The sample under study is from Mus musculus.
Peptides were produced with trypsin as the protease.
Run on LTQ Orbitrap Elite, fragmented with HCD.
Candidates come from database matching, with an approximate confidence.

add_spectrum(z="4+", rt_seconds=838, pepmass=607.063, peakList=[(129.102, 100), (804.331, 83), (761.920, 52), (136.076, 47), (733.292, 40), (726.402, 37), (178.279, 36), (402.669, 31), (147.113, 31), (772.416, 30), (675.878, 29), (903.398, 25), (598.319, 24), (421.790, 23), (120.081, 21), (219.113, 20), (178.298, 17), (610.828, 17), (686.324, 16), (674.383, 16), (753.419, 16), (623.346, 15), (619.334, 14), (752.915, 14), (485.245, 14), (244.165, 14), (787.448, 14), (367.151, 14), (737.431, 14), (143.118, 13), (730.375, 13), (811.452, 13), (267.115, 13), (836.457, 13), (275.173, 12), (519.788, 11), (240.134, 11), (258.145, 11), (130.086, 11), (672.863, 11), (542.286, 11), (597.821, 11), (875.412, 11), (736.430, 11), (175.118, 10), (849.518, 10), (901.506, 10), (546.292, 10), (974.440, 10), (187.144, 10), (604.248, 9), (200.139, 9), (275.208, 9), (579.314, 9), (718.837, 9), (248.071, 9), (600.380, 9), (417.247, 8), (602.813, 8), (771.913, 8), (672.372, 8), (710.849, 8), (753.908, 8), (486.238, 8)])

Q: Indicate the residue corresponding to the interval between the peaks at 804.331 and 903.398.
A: The match is valine (V): gap 99.067, residue mass 99.068.

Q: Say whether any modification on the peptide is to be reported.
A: Yes, the peptide is modified: carbamidomethylation on C1.

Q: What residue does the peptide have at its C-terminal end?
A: Lysine, K.

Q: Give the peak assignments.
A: 129.10 is y1-H2O | 130.09 is y1-NH3 | 147.11 is y1 | 248.07 is b2 | 258.15 is y2-NH3 | 275.17 is y2 | 367.15 is b6 2+ | 402.67 is b7 2+ | 417.25 is y4 | 519.79 is y9 2+ | 546.29 is y5 | 604.25 is b5 | 610.83 is y11-NH3 2+ | 619.33 is y11 2+ | 674.38 is y6 | 675.88 is y12 2+ | 726.40 is y13 2+ | 733.29 is b6 | 752.92 is y14-H2O 2+ | 753.42 is y14-H2O 2+ isotope | 761.92 is y14 2+ | 804.33 is b7 | 811.45 is y15 2+ | 901.51 is y8 | 903.40 is b8 | 974.44 is b9

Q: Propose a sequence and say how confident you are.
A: C[Carbamidomethyl]SRAEEAVATLQAHQVKEAAQK, firm

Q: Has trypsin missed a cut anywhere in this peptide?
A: After R3 and K17; 2 in total.

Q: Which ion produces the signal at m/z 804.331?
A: The ion observed at m/z 804.331 is b7. It represents the first 7 residues (CSRAEEA), charge 1+.